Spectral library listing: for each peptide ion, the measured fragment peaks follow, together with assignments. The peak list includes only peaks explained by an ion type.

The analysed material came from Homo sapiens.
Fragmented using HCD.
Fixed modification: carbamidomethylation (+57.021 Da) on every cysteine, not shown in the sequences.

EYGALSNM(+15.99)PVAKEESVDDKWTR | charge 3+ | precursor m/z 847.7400
136.08 | 66 (Y immonium)
169.13 | 27 (PV-CO internal)
175.12 | 28 (y1)
197.13 | 14 (PV internal)
200.14 | 9 (AK internal)
201.12 | 14 (LS internal)
265.12 | 100 (a2)
275.10 | 61 (b2-H2O)
276.17 | 14 (y2)
292.13 | 16 (YGA internal)
293.11 | 19 (b2)
332.12 | 74 (b3-H2O)
349.12 | 8 (SNM(+15.99) internal)
350.13 | 30 (b3)
403.16 | 85 (b4-H2O)
421.17 | 24 (b4)
462.25 | 15 (y3)
516.24 | 13 (b5-H2O)
590.34 | 39 (y4)
696.84 | 15 (y11(2+))
705.36 | 40 (y5)
723.36 | 41 (y12-H2O(2+))
732.35 | 22 (y12(2+))
750.37 | 7 (y20(3+))
820.39 | 41 (y6)
821.41 | 10 (y14-H2O(2+))
830.42 | 77 (y14(2+))
842.06 | 15 (precursor-NH3(3+))
864.36 | 16 (b8-H2O)
871.94 | 9 (y15-CH4SO(2+))
903.93 | 7 (y15(2+))
928.96 | 19 (y16-CH4SO(2+))
960.96 | 28 (y16(2+))
972.48 | 75 (y17-CH4SO(2+))
995.96 | 13 (y17-NH3(2+))
1004.48 | 97 (y17(2+))
1006.50 | 29 (y8)
1029.02 | 43 (y18-CH4SO(2+))
1061.02 | 40 (y18(2+))
1061.52 | 59 (y18(2+) iso1)
1093.04 | 53 (y20-CH4SO(2+))
1116.53 | 7 (y20-NH3(2+))
1125.04 | 48 (y20(2+))
1135.54 | 21 (y9)
1264.58 | 32 (y10)
1392.68 | 14 (y11)
1463.71 | 15 (y12)
1659.83 | 20 (y14)
Conf.: 0.99

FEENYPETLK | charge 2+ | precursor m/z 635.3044
102.06 | 8 (E immonium)
120.08 | 100 (F immonium)
129.10 | 8 (y1-H2O)
130.09 | 6 (y1-NH3)
136.08 | 11 (Y immonium)
147.11 | 13 (y1)
199.11 | 2 (PE-CO internal)
216.10 | 1 (EN-CO internal)
226.08 | 3 (EN-H2O internal)
227.10 | 6 (PE internal)
241.08 | 2 (EE-H2O internal)
244.09 | 3 (EN internal)
249.12 | 71 (a2)
259.09 | 4 (EE internal)
260.20 | 5 (y2)
277.12 | 38 (b2)
310.14 | 5 (PET-H2O internal)
328.15 | 10 (PET internal)
361.24 | 13 (y3)
388.15 | 1 (b3-H2O)
406.16 | 5 (b3)
407.15 | 3 (ENY internal)
441.24 | 3 (PETL internal)
490.29 | 7 (y4)
503.18 | 2 (b4-NH3)
520.20 | 1 (b4)
569.33 | 5 (y5-H2O)
587.34 | 66 (y5)
750.40 | 16 (y6)
864.44 | 18 (y7)
975.47 | 7 (y8-H2O)
993.49 | 45 (y8)
1104.51 | 4 (y9-H2O)
1122.54 | 10 (y9)
Conf.: 0.99

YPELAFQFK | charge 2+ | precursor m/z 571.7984
120.08 | 20 (F immonium)
129.10 | 18 (y1-H2O)
130.09 | 5 (y1-NH3)
136.08 | 100 (Y immonium)
147.11 | 10 (y1)
157.13 | 4 (LA-CO internal)
185.13 | 4 (LA internal)
199.11 | 18 (PE-CO internal)
227.10 | 28 (PE internal)
233.13 | 17 (a2)
261.12 | 17 (b2)
276.13 | 9 (FQ internal)
294.18 | 14 (y2)
340.19 | 9 (PEL internal)
347.17 | 4 (AFQ internal)
390.17 | 9 (b3)
404.23 | 3 (y3-H2O)
405.21 | 10 (y3-NH3)
411.22 | 5 (PELA internal)
422.24 | 7 (y3)
475.25 | 3 (a4)
481.26 | 7 (y8-H2O(2+))
490.27 | 75 (y8(2+))
503.25 | 3 (b4)
563.29 | 3 (precursor-NH3(2+))
569.31 | 12 (y4)
640.34 | 31 (y5)
686.35 | 3 (PELAFQ internal)
753.43 | 41 (y6)
864.46 | 8 (y7-H2O)
882.47 | 44 (y7)
962.50 | 7 (y8-NH3)
979.53 | 21 (y8)
Conf.: 0.99

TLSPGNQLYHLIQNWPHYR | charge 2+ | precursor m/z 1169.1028
110.07 | 19 (H immonium)
136.07 | 6 (Y immonium)
175.12 | 37 (y1)
187.14 | 19 (a2)
215.14 | 14 (b2)
235.12 | 5 (PH internal)
269.12 | 16 (PGN internal)
302.17 | 5 (b3)
338.18 | 19 (y2)
356.16 | 4 (SPGN internal)
397.18 | 22 (PGNQ internal)
414.21 | 5 (LYH internal)
475.24 | 10 (y3)
510.27 | 12 (PGNQL internal)
555.27 | 10 (y4-NH3)
572.29 | 100 (y4)
673.33 | 7 (PGNQLY internal)
680.33 | 5 (b7-H2O)
681.32 | 6 (b7-NH3)
698.34 | 7 (b7)
758.37 | 28 (y5)
793.42 | 6 (b8-H2O)
794.41 | 5 (b8-NH3)
855.39 | 5 (y6-NH3)
872.42 | 27 (y6)
875.94 | 5 (y13-NH3(2+))
923.47 | 11 (b16-NH3(2+))
941.48 | 4 (y14(2+))
957.47 | 5 (b9-NH3)
969.98 | 7 (y15(2+))
974.49 | 6 (b9)
983.45 | 7 (y7-NH3)
1000.47 | 54 (y7)
1010.00 | 22 (y16-NH3(2+))
1018.51 | 92 (y16(2+))
1053.03 | 6 (y17-H2O(2+))
1053.52 | 14 (y17-NH3(2+))
1062.03 | 37 (y17(2+))
1083.56 | 5 (a10)
1093.54 | 4 (b10-H2O)
1094.54 | 4 (b10-H2O iso1)
1111.55 | 19 (b10)
1113.56 | 55 (y8)
1160.09 | 11 (precursor-H2O(2+))
1160.59 | 37 (precursor-NH3(2+))
1196.65 | 4 (a11)
1209.61 | 5 (y9-NH3)
1224.64 | 18 (b11)
1226.64 | 50 (y9)
1337.72 | 15 (b12)
1346.67 | 6 (y10-NH3)
1363.70 | 70 (y10)
1465.77 | 10 (b13)
1526.77 | 49 (y11)
1579.81 | 8 (b14)
1639.85 | 19 (y12)
1737.91 | 4 (a15)
1765.90 | 13 (b15)
2036.03 | 5 (y16)
Conf.: 0.99